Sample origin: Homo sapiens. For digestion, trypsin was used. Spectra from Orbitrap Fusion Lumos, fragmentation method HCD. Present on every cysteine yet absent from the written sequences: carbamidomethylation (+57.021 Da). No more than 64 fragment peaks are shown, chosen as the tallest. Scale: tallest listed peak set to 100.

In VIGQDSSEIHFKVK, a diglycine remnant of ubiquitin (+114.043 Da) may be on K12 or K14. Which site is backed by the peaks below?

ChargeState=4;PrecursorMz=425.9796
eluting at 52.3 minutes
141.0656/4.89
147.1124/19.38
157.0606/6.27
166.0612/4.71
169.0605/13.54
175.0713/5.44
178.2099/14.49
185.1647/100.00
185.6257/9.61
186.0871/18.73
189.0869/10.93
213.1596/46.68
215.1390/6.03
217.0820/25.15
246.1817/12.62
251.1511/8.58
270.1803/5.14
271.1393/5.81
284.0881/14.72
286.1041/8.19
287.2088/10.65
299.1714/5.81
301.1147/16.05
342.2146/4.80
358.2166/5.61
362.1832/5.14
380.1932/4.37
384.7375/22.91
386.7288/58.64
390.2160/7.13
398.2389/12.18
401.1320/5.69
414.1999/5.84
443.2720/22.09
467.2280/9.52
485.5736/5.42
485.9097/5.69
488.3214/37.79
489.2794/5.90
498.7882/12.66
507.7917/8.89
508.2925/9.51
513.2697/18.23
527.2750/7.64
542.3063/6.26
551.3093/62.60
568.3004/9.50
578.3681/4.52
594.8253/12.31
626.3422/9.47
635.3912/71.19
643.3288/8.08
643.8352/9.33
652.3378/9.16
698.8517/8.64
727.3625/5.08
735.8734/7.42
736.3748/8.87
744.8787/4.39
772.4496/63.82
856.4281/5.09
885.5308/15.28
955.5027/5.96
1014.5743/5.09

The site is K12, that is, VIGQDSSEIHFK[+114.0429]VK. Fits K12, not K14: y(1) at 147.1124, y(2) at 246.1817 and b(12)^3+ at 485.9097.

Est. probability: 99%
Peak identities: y(1) 147.1124, internal SS-H2O 157.0606, internal SS 175.0713, a(2) 185.1647, internal GQ 186.0871, internal SE-CO 189.0869, b(2) 213.1596, internal SE 217.0820, y(2) 246.1817, internal IH 251.1511, b(3) 270.1803, internal IGQ 299.1714, internal GQD 301.1147, internal K[+114.0429]V 342.2146, internal EIH-H2O 362.1832, internal EIH 380.1932, y(5)^2+ 386.7288, internal FK[+114.0429] 390.2160, b(4) 398.2389, internal IGQD 414.1999, y(6)^2+ 443.2720, internal SEIH 467.2280, b(12)^3+ 485.9097, y(3) 488.3214, y(7)-H2O^2+ 498.7882, y(7)^2+ 507.7917, y(7)^2+ M+1 508.2925, b(5) 513.2697, internal HFK[+114.0429] 527.2750, y(8)-H2O^2+ 542.3063, y(8)^2+ 551.3093, y(9)^2+ 594.8253, internal HFK[+114.0429]V 626.3422, y(4) 635.3912, y(10)-H2O^2+ 643.3288, y(10)-H2O^2+ M+1 643.8352, y(10)^2+ 652.3378, y(12)-H2O^2+ 735.8734, y(12)-NH3^2+ 736.3748, y(12)^2+ 744.8787, y(5) 772.4496, y(6) 885.5308, y(7) 1014.5743